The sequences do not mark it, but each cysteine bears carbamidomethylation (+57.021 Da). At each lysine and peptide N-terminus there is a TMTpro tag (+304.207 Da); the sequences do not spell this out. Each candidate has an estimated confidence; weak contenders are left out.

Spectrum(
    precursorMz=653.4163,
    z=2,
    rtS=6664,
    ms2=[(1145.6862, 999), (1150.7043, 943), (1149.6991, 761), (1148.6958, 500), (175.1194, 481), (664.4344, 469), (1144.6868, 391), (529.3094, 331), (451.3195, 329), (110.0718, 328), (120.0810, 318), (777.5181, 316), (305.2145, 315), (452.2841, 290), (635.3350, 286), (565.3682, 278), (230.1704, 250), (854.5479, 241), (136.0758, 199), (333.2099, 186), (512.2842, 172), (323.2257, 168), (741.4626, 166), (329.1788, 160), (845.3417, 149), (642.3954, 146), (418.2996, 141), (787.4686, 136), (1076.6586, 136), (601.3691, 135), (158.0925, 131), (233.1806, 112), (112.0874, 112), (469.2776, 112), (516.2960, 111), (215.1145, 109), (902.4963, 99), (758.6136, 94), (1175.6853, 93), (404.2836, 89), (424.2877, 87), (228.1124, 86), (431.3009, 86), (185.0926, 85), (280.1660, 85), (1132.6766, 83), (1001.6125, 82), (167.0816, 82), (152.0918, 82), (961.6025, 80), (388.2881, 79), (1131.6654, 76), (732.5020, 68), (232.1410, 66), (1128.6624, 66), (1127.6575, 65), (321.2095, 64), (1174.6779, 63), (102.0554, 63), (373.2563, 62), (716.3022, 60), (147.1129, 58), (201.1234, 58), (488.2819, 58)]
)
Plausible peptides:
1. FLVLPSLGR	almost certain, 99%
Modified residues: only the fixed ones; Monoisotopic mass: 1304.8141 Da; Mass error: +3.0 ppm; Matched intensity: 33%; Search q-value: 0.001; Protein: Serine/threonine-protein kinase VRK3 (VRK3, Q8IV63); Residues: 256-264; Observed mass: 1304.818 Da; Order not fixed by the main ion series: P5-S6
Annotation:
  112.0874 Imm-R-NH3
  120.0810 Imm-F
  158.0925 y1-NH3
  175.1194 y1
  215.1145 y2-NH3
  232.1410 y2
  305.2145 whole tag
  424.2877 a1
  452.2841 b1
  512.2842 y5-NH3
  529.3094 y5
  565.3682 b2
  642.3954 y6
  664.4344 b3
  741.4626 y7
  777.5181 b4
  854.5479 y8
  961.6025 b6

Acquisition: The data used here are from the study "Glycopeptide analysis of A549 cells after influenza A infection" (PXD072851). Host proteins cross-linked to influenza A haemagglutinin were knocked down by siRNA in A549 cells, and the effect on the host proteome and on haemagglutinin glycosylation after infection was measured. Full proteome and glycopeptide-enriched samples were TMT-labelled, pooled and pre-fractionated before LC-MS/MS; these runs are full-proteome fractions of one TMT set. Recorded for this sample: organism: Homo sapiens; influenza A virus; strain: A549; material: cells; fraction: F14. The digest was prepared with trypsin. Ion dissociation was performed by HCD.